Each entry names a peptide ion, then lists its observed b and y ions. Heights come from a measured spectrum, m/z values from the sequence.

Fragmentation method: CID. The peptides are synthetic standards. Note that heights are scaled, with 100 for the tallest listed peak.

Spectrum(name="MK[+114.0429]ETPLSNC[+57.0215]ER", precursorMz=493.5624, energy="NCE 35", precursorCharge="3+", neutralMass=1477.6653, data=[(175.119, 3, "y1+"), (232.600, 1, "y3++"), (289.621, 9, "y4++"), (302.642, 2, "b4++"), (304.162, 13, "y2+"), (333.137, 40, "y5++"), (351.168, 35, "b5++"), (374.186, 6, "b2+"), (389.679, 1, "y6++"), (407.710, 100, "b6++"), (438.206, 18, "y7++"), (451.226, 61, "b7++"), (464.192, 28, "y3+"), (503.228, 3, "b3+"), (508.247, 7, "b8++"), (553.251, 7, "y9++"), (578.235, 39, "y4+"), (588.263, 18, "b9++"), (604.276, 25, "b4+"), (652.784, 10, "b10++"), (665.267, 99, "y5+"), (674.320, 12, "y10++"), (701.329, 7, "b5+"), (778.351, 4, "y6+"), (814.413, 25, "b6+"), (901.445, 4, "b7+")])

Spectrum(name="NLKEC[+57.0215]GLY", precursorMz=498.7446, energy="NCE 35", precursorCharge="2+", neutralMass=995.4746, data=[(182.081, 49, "y1+"), (228.134, 21, "b2+"), (295.165, 4, "y2+"), (352.187, 5, "y3+"), (356.229, 2, "b3+"), (385.181, 3, "y6++"), (408.208, 29, "b7++"), (441.723, 6, "y7++"), (485.272, 4, "b4+"), (512.217, 3, "y4+"), (641.260, 6, "y5+"), (645.302, 8, "b5+"), (702.324, 15, "b6+"), (769.355, 80, "y6+"), (815.408, 100, "b7+"), (882.439, 1, "y7+")])

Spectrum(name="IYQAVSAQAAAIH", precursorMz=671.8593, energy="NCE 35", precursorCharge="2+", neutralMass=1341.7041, data=[(269.161, 9, "y2+"), (277.155, 2, "b2+"), (340.198, 69, "y3+"), (341.188, 14, "y7++"), (384.704, 4, "y8++"), (405.213, 3, "b3+"), (411.235, 21, "y4+"), (469.756, 10, "y10++"), (476.250, 15, "b4+"), (482.272, 24, "y5+"), (575.319, 43, "b5+"), (610.331, 26, "y6+"), (615.317, 12, "y12++"), (662.351, 57, "b6+"), (681.368, 23, "y7+"), (733.388, 12, "b7+"), (768.400, 100, "y8+"), (861.446, 16, "b8+"), (867.468, 49, "y9+"), (932.484, 21, "b9+"), (938.505, 3, "y10+"), (1003.521, 84, "b10+"), (1074.558, 7, "b11+"), (1187.642, 22, "b12+")])

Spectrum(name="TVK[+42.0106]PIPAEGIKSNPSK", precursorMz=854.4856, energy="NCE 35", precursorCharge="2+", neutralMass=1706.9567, data=[(331.198, 3, "y3+"), (371.229, 21, "b3+"), (445.241, 1, "y4+"), (468.282, 2, "b4+"), (480.261, 1, "y9++"), (532.273, 3, "y5+"), (564.306, 15, "y11++"), (581.366, 6, "b5+"), (620.848, 3, "y12++"), (660.367, 5, "y6+"), (669.375, 26, "y13++"), (678.419, 2, "b6+"), (749.456, 1, "b7+"), (754.428, 97, "y14++"), (773.452, 1, "y7+"), (781.433, 1, "b15++"), (803.962, 2, "y15++"), (830.473, 8, "y8+"), (878.498, 2, "b8+"), (959.516, 3, "y9+"), (1030.553, 2, "y10+"), (1048.604, 2, "b10+"), (1127.605, 69, "y11+"), (1176.699, 1, "b11+"), (1240.690, 4, "y12+"), (1337.742, 100, "y13+"), (1377.774, 7, "b13+"), (1507.848, 2, "y14+")])

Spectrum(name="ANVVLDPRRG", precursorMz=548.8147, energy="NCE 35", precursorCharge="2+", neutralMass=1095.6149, data=[(186.087, 8, "b2+"), (232.140, 3, "y2+"), (285.156, 18, "b3+"), (357.206, 1, "y6++"), (384.224, 11, "b4+"), (406.741, 3, "y7++"), (456.275, 4, "y8++"), (485.294, 100, "y4+"), (497.308, 7, "b5+"), (511.299, 8, "b9++"), (513.296, 6, "y9++"), (600.321, 3, "y5+"), (612.335, 17, "b6+"), (713.405, 4, "y6+"), (812.474, 2, "y7+"), (865.489, 2, "b8+")])

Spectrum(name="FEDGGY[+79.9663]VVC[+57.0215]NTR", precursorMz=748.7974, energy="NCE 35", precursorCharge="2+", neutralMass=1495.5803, data=[(276.167, 6, "y2+"), (277.118, 12, "b2+"), (390.210, 22, "y3+"), (392.145, 12, "b3+"), (449.167, 3, "b4+"), (506.188, 3, "b5+"), (524.718, 3, "y8++"), (550.240, 100, "y4+"), (553.228, 3, "y9++"), (610.742, 48, "y10++"), (649.309, 72, "y5+"), (675.263, 10, "y11++"), (848.286, 31, "b7+"), (947.355, 39, "b8+"), (991.407, 18, "y7+"), (1048.428, 20, "y8+"), (1105.450, 38, "y9+"), (1107.385, 11, "b9+"), (1220.477, 49, "y10+"), (1221.428, 16, "b10+"), (1322.476, 3, "b11+"), (1349.519, 4, "y11+")])

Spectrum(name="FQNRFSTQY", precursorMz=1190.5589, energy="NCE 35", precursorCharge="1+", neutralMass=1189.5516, data=[(390.177, 4, "b3+"), (411.187, 2, "y3+"), (498.219, 3, "y4+"), (546.278, 53, "b4+"), (645.288, 3, "y5+"), (693.347, 14, "b5+"), (780.379, 11, "b6+"), (801.389, 21, "y6+"), (881.426, 23, "b7+"), (915.432, 24, "y7+"), (1009.485, 100, "b8+"), (1043.490, 8, "y8+")])

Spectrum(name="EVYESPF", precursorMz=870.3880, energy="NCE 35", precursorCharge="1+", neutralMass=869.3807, data=[(263.139, 9, "y2+"), (350.171, 13, "y3+"), (392.182, 5, "b3+"), (479.214, 6, "y4+"), (521.224, 7, "b4+"), (608.256, 100, "b5+"), (642.277, 10, "y5+"), (705.309, 5, "b6+")])

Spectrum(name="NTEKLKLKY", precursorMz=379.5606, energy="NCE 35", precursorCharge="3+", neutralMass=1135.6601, data=[(182.081, 6, "y1+"), (216.098, 10, "b2+"), (276.181, 5, "y4++"), (293.663, 1, "b5++"), (332.723, 5, "y5++"), (345.140, 8, "b3+"), (396.771, 16, "y6++"), (423.260, 9, "y3+"), (461.292, 66, "y7++"), (478.300, 24, "b8++"), (511.816, 100, "y8++"), (551.355, 3, "y4+"), (664.439, 1, "y5+")])

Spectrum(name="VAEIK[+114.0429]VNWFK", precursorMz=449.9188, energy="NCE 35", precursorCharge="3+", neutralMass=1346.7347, data=[(147.113, 5, "y1+"), (171.113, 24, "b2+"), (240.634, 1, "y3++"), (294.181, 10, "y2+"), (297.655, 3, "y4++"), (300.155, 21, "b3+"), (328.192, 10, "b5++"), (347.190, 4, "y5++"), (377.727, 5, "b6++"), (413.239, 48, "b4+"), (434.748, 14, "b7++"), (468.259, 33, "y6++"), (480.261, 21, "y3+"), (524.801, 31, "y7++"), (527.788, 3, "b8++"), (589.322, 100, "y8++"), (594.303, 40, "y4+"), (601.322, 5, "b9++"), (624.840, 98, "y9++"), (655.377, 8, "b5+"), (693.372, 24, "y5+"), (754.446, 3, "b6+"), (868.489, 1, "b7+"), (935.510, 2, "y6+")])